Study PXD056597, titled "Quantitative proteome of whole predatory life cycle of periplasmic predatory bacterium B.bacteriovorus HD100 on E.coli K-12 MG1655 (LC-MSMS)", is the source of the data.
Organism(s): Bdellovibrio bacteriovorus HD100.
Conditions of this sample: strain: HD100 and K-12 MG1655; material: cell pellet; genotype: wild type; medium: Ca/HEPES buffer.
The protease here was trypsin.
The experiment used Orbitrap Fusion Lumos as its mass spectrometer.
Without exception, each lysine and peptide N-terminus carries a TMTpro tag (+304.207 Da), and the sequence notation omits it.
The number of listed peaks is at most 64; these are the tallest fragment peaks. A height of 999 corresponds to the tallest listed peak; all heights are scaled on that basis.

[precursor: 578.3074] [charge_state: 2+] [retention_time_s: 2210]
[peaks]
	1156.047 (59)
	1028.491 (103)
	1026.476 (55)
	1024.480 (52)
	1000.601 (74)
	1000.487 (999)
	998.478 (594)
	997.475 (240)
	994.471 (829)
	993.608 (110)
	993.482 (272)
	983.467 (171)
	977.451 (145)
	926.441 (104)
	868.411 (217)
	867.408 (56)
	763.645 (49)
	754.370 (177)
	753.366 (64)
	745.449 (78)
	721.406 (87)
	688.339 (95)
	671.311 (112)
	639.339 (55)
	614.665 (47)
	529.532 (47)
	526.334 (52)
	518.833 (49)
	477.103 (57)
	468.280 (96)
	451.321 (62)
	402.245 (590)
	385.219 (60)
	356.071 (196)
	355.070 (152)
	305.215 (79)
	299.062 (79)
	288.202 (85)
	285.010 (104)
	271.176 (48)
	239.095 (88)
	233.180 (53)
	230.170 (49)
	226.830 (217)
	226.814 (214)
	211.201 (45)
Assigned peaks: 288.202 y2 | 402.245 y3 | 688.339 y6 | 468.280 b1 | 639.339 b3 | 754.370 b4 | 868.411 b5 | 271.176 y2-NH3 | 385.219 y3-NH3 | 671.311 y6-NH3 | 305.215 cleaved tag
Proposed peptides:
* YNGDNLR - highly likely, 95%
Elemental formula: C43[13C]7H79N13[15N]2O16 | Error: -0.2 ppm | Explained intensity: 22% | Bonds covered: 4 of 6 | Neutral mass: 1154.600 Da | Order not fixed by the main ion series: N2-G3, L6-R7